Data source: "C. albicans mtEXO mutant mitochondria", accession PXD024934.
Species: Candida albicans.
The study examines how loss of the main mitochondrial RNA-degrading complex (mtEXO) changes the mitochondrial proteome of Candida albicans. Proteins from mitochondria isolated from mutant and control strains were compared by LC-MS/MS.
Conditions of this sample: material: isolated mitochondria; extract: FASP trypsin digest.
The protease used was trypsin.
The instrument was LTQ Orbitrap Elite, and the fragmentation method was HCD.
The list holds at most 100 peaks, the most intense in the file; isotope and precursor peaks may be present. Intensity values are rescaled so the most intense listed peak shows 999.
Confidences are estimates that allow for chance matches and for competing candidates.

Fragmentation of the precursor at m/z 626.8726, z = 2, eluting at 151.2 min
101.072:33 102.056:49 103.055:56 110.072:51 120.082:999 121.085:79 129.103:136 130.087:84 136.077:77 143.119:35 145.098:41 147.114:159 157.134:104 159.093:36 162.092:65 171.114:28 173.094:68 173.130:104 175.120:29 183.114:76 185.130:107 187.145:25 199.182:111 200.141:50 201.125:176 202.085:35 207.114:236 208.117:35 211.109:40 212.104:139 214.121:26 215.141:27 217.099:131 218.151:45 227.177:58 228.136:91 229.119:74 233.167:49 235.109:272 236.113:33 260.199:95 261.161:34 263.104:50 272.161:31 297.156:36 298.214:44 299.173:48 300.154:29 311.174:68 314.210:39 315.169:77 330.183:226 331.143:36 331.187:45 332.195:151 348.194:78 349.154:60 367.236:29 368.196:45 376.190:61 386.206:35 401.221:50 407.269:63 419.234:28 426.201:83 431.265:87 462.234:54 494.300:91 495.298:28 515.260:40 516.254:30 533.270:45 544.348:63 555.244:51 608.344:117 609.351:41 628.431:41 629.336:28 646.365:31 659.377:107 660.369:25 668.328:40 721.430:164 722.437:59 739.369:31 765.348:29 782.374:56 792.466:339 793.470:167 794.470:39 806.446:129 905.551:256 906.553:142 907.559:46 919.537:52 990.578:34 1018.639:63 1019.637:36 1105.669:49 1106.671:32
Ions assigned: {"120.08": "F immonium", "121.09": "F immonium iso1", "129.10": "y1-H2O", "130.09": "y1-NH3", "147.11": "y1", "157.13": "internal LA-CO", "173.13": "internal SI-CO", "183.11": "internal SI-H2O", "185.13": "internal LA", "199.18": "internal IL-CO", "200.14": "internal IN-CO", "201.13": "internal SI", "202.09": "internal NS", "207.11": "a2", "208.12": "a2 iso1", "217.10": "b2-H2O", "227.18": "internal IL", "228.14": "internal IN", "233.17": "internal FL-CO", "235.11": "b2", "236.11": "b2 iso1", "260.20": "y2", "261.16": "internal FL", "297.16": "internal INS-H2O", "298.21": "internal ILA", "299.17": "internal AIN", "314.21": "internal SIL", "315.17": "internal INS", "330.18": "b3-H2O", "331.14": "internal NSF-H2O", "331.19": "b3-H2O iso1", "348.19": "b3", "349.15": "internal NSF", "386.21": "internal AINS", "407.27": "y3", "462.23": "internal INSF", "494.30": "y4", "608.34": "y5", "609.35": "y5 iso1", "721.43": "y6", "722.44": "y6 iso1", "792.47": "y7", "793.47": "y7 iso1", "794.47": "y7 iso2", "905.55": "y8", "906.55": "y8 iso1", "907.56": "y8 iso2", "1018.64": "y9", "1019.64": "y9 iso1", "1105.67": "y10", "1106.67": "y10 iso1"}
Possible identities:
1. FSILAINSFLK - 99%
Modified residues: none
Precursor mass error: +6.3 ppm
Explained intensity: 69%
Cleavages seen: 10 of 10
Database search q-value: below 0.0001
From protein: Gcn1p (GCN1, A0A1D8PIR2)
Organism: Candida albicans
Observed mass: 1251.731 Da